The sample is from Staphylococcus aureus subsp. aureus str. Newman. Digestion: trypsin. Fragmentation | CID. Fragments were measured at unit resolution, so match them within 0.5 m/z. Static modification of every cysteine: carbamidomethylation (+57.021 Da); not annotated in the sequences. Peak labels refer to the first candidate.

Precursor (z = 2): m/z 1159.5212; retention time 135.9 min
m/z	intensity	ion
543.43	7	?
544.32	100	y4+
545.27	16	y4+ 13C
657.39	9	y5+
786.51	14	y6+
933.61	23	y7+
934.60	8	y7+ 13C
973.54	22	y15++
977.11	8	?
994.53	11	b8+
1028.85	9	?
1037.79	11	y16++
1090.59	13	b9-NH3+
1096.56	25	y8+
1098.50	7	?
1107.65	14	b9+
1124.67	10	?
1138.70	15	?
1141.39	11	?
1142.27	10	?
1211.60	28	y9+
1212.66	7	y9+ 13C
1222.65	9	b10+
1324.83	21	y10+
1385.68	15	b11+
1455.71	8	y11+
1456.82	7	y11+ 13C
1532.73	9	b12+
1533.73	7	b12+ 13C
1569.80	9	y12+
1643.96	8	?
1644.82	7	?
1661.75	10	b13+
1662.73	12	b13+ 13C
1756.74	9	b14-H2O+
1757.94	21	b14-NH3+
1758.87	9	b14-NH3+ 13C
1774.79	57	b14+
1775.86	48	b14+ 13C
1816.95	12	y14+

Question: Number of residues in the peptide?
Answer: Residue count: 18.

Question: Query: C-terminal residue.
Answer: The residue is lysine (K).

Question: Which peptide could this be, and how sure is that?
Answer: IMQESCNMLDYFEIPYEK[Label:13C(6)15N(2)]
Estimated confidence: confident, 99%

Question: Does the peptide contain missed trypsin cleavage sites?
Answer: The peptide contains none.

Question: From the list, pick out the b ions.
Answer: b8, b9, b10, b11, b12, b13 and b14.

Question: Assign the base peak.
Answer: The signal at m/z 544.32 is annotated y4+: the last 4 residues (PYEK), charge 1+.

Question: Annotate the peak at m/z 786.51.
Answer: mz=786.51; ion=y6+; description=the last 6 residues (EIPYEK), charge 1+